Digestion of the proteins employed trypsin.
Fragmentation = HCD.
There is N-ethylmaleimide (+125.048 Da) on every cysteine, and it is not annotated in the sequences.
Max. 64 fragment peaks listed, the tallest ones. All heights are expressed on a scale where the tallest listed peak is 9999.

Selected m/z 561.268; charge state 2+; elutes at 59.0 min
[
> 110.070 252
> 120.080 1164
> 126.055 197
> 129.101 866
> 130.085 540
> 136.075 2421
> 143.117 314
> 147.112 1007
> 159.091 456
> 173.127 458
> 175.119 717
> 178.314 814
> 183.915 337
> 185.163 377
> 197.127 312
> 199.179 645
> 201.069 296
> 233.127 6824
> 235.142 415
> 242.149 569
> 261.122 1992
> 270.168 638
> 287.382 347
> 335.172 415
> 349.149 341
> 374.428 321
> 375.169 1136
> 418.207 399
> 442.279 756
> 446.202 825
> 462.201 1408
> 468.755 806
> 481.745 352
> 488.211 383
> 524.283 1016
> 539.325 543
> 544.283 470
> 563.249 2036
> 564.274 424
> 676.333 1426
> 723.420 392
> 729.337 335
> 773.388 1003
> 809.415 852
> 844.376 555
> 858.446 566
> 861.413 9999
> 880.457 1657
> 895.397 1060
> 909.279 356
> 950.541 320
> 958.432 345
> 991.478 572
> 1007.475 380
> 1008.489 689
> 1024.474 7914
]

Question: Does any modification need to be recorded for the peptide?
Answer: No.

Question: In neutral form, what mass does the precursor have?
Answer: By the relation M = (m/z − 1.00728) × 2, M is 1120.521 Da.

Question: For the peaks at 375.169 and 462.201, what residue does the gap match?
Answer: Spacing 87.032 -> serine (S), residue mass 87.032.

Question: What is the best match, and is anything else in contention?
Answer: PYGQITSCK, probability 99%

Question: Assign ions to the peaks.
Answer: 861.413 y7, 1024.474 y8, 233.127 a2, 136.075 immonium Y, 563.249 y4, 261.122 b2, 676.333 y5, 462.201 y3, 375.169 y2, 147.112 y1, 129.101 y1-H2O, 446.202 b4, 242.149 internal-QI, 130.085 y1-NH3, 418.207 a4, 349.149 internal-YGQ

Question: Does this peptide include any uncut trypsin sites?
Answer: Missed cleavages: none.